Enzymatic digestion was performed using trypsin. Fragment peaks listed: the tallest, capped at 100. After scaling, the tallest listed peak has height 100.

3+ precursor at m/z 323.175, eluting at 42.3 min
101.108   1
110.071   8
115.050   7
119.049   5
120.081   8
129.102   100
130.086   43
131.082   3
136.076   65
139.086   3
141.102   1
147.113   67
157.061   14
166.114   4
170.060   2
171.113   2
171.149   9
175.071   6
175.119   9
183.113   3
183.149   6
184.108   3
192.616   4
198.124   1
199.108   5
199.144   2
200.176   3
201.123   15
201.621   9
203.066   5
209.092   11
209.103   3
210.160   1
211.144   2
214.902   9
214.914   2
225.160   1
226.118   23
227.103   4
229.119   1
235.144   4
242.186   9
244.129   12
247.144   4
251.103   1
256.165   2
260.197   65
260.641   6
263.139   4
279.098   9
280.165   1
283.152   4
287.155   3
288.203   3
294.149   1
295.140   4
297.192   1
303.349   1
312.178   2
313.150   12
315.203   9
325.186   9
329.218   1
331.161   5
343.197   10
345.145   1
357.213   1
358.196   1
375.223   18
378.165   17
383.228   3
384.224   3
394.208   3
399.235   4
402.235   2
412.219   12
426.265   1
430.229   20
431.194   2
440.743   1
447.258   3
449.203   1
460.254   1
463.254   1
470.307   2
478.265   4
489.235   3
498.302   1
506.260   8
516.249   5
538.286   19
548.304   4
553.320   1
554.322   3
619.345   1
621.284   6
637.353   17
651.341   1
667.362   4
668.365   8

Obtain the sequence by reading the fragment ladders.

Precursor m/z 323.175 at 3+ works out to 966.503 Da neutral mass.

y ladder, read from the C-terminal end, beginning with water plus a proton (19.018):
y1 147.113: +128.095 = K
y2 260.197: +113.084 = L/I
y3 375.223: +115.026 = D
y4 538.286: +163.063 = Y
y5 637.353: +99.067 = V
Whole peptide (MH+) minus the last y ion: 330.16 = a stretch that the mass alone does not identify

Here is the b series, read from the N-terminus and starting from a proton (1.007):
b2 203.066: +202.059 = a gap that may be A + M, or D + S (this step gives no order)
b3 331.161: +128.095 = K
b4 430.229: +99.068 = V

That gives <202.059>KVYDLK; these steps do not settle the rest. Read L as L or I.

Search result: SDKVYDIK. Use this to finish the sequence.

SD weighs 202.059, for the gap of 202.059.
Whole peptide: calculated 966.502 Da, measured 966.503.

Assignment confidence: very strong, 99%
Peak assignments: 101.108 imm(K) | 129.102 y1-H2O | 130.086 y1-NH3 | 136.076 imm(Y) | 147.113 y1 | 175.071 a2 | 201.123 int DI-CO | 203.066 b2 | 229.119 int DI | 235.144 int VY-CO | 242.186 y2-H2O | 244.129 int DK | 251.103 int YD-CO | 260.197 y2 | 260.641 y4-H2O^2+ | 263.139 int VY | 279.098 int YD | 313.150 b3-H2O | 331.161 b3 | 343.197 int DKV | 357.213 y3-H2O | 358.196 y3-NH3 | 375.223 y3 | 378.165 int VYD | 383.228 y6^2+ | 402.235 a4 | 412.219 b4-H2O | 430.229 b4 | 440.743 y7^2+ | 506.260 int DKVY | 538.286 y4 | 619.345 y5-H2O | 637.353 y5